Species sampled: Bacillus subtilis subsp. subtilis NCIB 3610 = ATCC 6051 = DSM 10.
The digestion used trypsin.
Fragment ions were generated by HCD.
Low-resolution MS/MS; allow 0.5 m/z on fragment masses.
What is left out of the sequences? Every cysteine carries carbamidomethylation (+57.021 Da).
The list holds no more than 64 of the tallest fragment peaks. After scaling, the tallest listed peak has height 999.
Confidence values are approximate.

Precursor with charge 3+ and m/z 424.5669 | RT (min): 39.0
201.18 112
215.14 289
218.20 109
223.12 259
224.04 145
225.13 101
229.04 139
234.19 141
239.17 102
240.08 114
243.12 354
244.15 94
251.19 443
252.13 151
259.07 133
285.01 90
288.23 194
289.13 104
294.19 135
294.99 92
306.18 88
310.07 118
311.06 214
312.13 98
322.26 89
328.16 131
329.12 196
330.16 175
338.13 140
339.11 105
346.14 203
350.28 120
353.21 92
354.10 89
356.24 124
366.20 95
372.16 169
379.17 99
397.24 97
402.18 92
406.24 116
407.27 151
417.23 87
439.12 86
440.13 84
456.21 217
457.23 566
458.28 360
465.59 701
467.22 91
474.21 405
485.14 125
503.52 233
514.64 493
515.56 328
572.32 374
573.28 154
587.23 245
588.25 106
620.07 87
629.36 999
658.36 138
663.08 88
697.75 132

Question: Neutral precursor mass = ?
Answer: Evaluating 3 × (m/z − 1.00728) gives 1270.679 Da.

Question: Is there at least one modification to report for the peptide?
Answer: No modification to report.

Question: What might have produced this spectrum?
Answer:
* EILEEALQQAK [0.99]

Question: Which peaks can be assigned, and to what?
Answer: 215.14 is a2, 218.20 is y2, 243.12 is b2, 294.19 is y5 2+, 328.16 is a3 or y3-H2O, 346.14 is y3, 356.24 is b3, 467.22 is b4-H2O, 474.21 is y4, 485.14 is b4, 572.32 is y10 2+, 587.23 is y5, 588.25 is y5 M+1, 658.36 is y6

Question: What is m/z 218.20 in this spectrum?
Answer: The signal at m/z 218.20 is annotated y2: the last 2 residues (AK), charge 1+.

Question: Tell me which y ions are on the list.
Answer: y2, y3, y4, y5, y6 and y10.